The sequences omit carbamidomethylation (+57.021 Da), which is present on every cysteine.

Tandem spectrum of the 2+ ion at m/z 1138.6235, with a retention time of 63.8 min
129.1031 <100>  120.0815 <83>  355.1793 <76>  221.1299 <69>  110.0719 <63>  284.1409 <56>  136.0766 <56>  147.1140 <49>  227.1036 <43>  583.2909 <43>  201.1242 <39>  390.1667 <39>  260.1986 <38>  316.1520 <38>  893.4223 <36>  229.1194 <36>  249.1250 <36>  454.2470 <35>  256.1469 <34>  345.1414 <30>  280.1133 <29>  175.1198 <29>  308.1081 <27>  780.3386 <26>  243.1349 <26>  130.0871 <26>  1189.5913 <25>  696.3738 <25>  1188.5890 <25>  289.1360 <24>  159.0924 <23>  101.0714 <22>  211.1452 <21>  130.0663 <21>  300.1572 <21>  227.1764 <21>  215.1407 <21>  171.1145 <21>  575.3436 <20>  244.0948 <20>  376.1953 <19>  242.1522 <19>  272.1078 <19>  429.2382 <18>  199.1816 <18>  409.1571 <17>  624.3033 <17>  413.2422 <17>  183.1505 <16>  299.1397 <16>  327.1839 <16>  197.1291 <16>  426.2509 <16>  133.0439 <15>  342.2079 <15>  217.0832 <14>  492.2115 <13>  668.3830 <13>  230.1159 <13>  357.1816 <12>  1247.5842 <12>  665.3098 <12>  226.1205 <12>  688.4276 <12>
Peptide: KCFTQDLPWAVELLSDILK
How sure: high
Mods: only the fixed ones
Formula: C105H166N24O30S
Calculated monoisotopic mass: 2275.1922 Da
Matched intensity: 48%
Bonds covered: 9 of 18
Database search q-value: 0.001
Precursor neutral mass: 2275.232 Da
Stretches of unproven order: K1-C2, F3-Q5, P8-A10, V11-L13, S15-I17
Interpreted peaks:
129.1031 <100> [y1-18]  120.0815 <83> [Imm-F]  355.1793 <76> [int PWA]  221.1299 <69> [unassigned]  110.0719 <63> [unassigned]  284.1409 <56> [unassigned]  136.0766 <56> [unassigned]  147.1140 <49> [y1]  227.1036 <43> [unassigned]  583.2909 <43> [int PWAVE]  201.1242 <39> [unassigned]  390.1667 <39> [unassigned]  260.1986 <38> [y2]  316.1520 <38> [int LSD]  893.4223 <36> [b7]  229.1194 <36> [unassigned]  249.1250 <36> [unassigned]  454.2470 <35> [int PWAV]  256.1469 <34> [unassigned]  345.1414 <30> [int TQD]  280.1133 <29> [unassigned]  175.1198 <29> [unassigned]  308.1081 <27> [unassigned]  780.3386 <26> [b6]  243.1349 <26> [unassigned]  130.0871 <26> [y1-17]  1189.5913 <25> [unassigned]  696.3738 <25> [int PWAVEL]  1188.5890 <25> [unassigned]  289.1360 <24> [b2]  159.0924 <23> [Imm-W]  101.0714 <22> [Imm-Q]  211.1452 <21> [unassigned]  130.0663 <21> [unassigned]  300.1572 <21> [int AVE]  227.1764 <21> [unassigned]  215.1407 <21> [unassigned]  171.1145 <21> [unassigned]  575.3436 <20> [y5]  244.0948 <20> [unassigned]  376.1953 <19> [unassigned]  242.1522 <19> [unassigned]  272.1078 <19> [b2-17]  429.2382 <18> [int LLSD]  199.1816 <18> [unassigned]  409.1571 <17> [int CFT]  624.3033 <17> [b10^2+]  413.2422 <17> [int AVEL]  183.1505 <16> [unassigned]  299.1397 <16> [unassigned]  327.1839 <16> [unassigned]  197.1291 <16> [unassigned]  426.2509 <16> [unassigned]  133.0439 <15> [Imm-C(cam)]  342.2079 <15> [unassigned]  217.0832 <14> [unassigned]  492.2115 <13> [int FTQD]  668.3830 <13> [unassigned]  230.1159 <13> [unassigned]  357.1816 <12> [int QDL]  1247.5842 <12> [b10]  665.3098 <12> [b5]  226.1205 <12> [unassigned]  688.4276 <12> [y6]

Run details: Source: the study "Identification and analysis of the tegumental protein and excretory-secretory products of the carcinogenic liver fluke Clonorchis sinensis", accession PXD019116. The study's record names Rattus norvegicus and Clonorchis sinensis. Conditions of this sample: time: adult stage. The proteins were cleaved with trypsin. Tandem mass spectra were obtained on LTQ Orbitrap Elite.